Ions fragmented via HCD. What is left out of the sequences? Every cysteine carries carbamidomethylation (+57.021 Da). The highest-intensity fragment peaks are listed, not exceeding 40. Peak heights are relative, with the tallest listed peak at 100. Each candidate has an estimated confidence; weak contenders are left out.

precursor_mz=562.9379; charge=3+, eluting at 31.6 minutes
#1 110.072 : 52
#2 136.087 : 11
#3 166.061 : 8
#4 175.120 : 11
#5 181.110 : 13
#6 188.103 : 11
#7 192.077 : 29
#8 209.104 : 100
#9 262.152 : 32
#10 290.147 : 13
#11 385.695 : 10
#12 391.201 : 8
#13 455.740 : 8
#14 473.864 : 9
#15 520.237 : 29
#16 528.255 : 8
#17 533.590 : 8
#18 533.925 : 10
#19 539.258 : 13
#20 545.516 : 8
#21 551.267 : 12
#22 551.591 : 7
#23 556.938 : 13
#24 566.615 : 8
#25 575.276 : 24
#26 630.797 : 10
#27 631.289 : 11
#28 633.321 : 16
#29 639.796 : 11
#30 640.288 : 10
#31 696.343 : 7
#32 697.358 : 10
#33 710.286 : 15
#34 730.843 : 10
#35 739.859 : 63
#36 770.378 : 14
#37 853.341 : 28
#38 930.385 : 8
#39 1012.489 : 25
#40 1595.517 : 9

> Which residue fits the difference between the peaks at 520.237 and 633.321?
gap=113.084; residue=leucine or isoleucine (L/I); residue mass=113.084

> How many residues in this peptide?
The peptide has 14 residues.

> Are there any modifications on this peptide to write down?
No, none.

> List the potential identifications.
AHSIEHNQHIEESR
Estimated probability: 0.99

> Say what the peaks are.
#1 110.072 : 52 H immonium
#2 136.087 : 11 unknown
#3 166.061 : 8 unknown
#4 175.120 : 11 y1
#5 181.110 : 13 a2
#6 188.103 : 11 unknown
#7 192.077 : 29 unknown
#8 209.104 : 100 b2
#9 262.152 : 32 y2
#10 290.147 : 13 unknown
#11 385.695 : 10 y6++
#12 391.201 : 8 y3
#13 455.740 : 8 unknown
#14 473.864 : 9 unknown
#15 520.237 : 29 y4
#16 528.255 : 8 unknown
#17 533.590 : 8 unknown
#18 533.925 : 10 unknown
#19 539.258 : 13 y13+++
#20 545.516 : 8 unknown
#21 551.267 : 12 unknown
#22 551.591 : 7 unknown
#23 556.938 : 13 prec-H2O+++
#24 566.615 : 8 unknown
#25 575.276 : 24 y9++
#26 630.797 : 10 y10-H2O++
#27 631.289 : 11 y10-NH3++
#28 633.321 : 16 y5
#29 639.796 : 11 y10++
#30 640.288 : 10 b11-NH3++
#31 696.343 : 7 y11++
#32 697.358 : 10 unknown
#33 710.286 : 15 unknown
#34 730.843 : 10 y12-H2O++
#35 739.859 : 63 y12++
#36 770.378 : 14 y6
#37 853.341 : 28 unknown
#38 930.385 : 8 unknown
#39 1012.489 : 25 y8
#40 1595.517 : 9 unknown